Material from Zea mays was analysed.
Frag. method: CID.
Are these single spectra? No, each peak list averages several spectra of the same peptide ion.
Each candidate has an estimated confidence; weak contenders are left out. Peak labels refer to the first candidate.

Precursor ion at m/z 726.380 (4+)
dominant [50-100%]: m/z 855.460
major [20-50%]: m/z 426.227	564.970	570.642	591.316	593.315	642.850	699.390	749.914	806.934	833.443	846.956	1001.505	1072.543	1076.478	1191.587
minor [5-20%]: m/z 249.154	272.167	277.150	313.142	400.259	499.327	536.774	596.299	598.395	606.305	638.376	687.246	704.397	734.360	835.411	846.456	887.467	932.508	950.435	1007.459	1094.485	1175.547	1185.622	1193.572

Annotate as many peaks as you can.
y2 +PR at 272.167, y3 +K at 400.259, y4 +V at 499.327, y5 +V at 598.395, y7 +C(cam)E at 887.467, y8 +N at 1001.505, y9 +A at 1072.543, y9 2+ at 536.774, y10 +I at 1185.622, y10 2+ at 593.315, y11 2+ +V at 642.850, y12 2+ +L at 699.390, y13 2+ +T at 749.914, y14 2+ +N at 806.934, y15 2+ +P at 855.460, y15 3+ at 570.642, b2 +LY at 277.150, b5 +LSE at 606.305, b6 +Q at 734.360, b7 +T at 835.411, b8 +D at 950.435, b9 +G at 1007.459, b10 +S at 1094.485, y15-H2O 2+ at 846.456, b10-H2O at 1076.478, b11-H2O at 1175.547, a2 at 249.154, internal-PNT at 313.142, internal-PNTL at 426.227, internal-PNTLVI at 638.376, y15-H2O 2+ iso1 at 846.956

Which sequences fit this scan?
* LYLSEQTDGSVPNTLVIANC(cam)EVVKPR, very strong, 99%

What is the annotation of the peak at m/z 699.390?
At m/z 699.390: y12 2+, corresponding to the last 12 residues (LVIANCEVVKPR), charge 2+.

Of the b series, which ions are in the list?
b2, b5, b6, b7, b8, b9 and b10.

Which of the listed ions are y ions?
y2, y3, y4, y5, y7, y8, y9, y10, y11, y12, y13, y14 and y15.